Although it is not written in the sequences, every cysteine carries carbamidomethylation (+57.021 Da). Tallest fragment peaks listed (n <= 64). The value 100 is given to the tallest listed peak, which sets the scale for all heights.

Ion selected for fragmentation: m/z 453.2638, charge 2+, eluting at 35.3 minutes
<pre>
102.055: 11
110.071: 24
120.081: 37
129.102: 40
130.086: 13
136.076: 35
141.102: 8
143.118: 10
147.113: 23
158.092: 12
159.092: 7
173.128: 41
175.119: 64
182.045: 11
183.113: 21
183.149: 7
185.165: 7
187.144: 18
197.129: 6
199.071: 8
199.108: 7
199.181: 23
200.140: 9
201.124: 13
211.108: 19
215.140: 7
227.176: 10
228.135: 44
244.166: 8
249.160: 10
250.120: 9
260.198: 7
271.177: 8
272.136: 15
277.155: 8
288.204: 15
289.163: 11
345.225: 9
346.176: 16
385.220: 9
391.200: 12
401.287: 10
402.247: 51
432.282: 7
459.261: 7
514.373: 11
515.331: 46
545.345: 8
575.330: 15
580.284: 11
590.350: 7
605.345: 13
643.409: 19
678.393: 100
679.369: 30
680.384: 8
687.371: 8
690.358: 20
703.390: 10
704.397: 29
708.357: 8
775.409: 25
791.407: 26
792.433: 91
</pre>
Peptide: INYLLNR
Assignment confidence: 99%
Other possibilities: -
Molecular formula: C41H68N12O11
Calculated mass: 904.5131 Da
Precursor error: -0.0 ppm
Explained intensity: 48%
Cleavages seen: 6 of 6
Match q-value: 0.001
Neutral mass: 904.513 Da
Residues whose order the peaks leave open: none
Marked peaks: 175.119 [y1], 289.163 [y2], 402.247 [y3], 515.331 [y4], 678.393 [y5], 792.433 [y6], 228.135 [b2], 391.200 [b3], 158.092 [y1-NH3], 272.136 [y2-NH3], 385.220 [y3-NH3], 775.409 [y6-NH3], 211.108 [b2-NH3], 200.140 [a2], 199.181 [LL-CO internal], 227.176 [LL internal], 249.160 [YL-CO internal], 277.155 [YL internal], 136.076 [imm Y]

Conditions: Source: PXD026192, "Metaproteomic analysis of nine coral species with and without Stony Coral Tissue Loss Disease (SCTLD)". The sample: organism: Dichocoenia stokesii; material: coral nubbin (tissue with skeleton). Protein digestion was performed with trypsin. Instrument of acquisition: Orbitrap Fusion Lumos.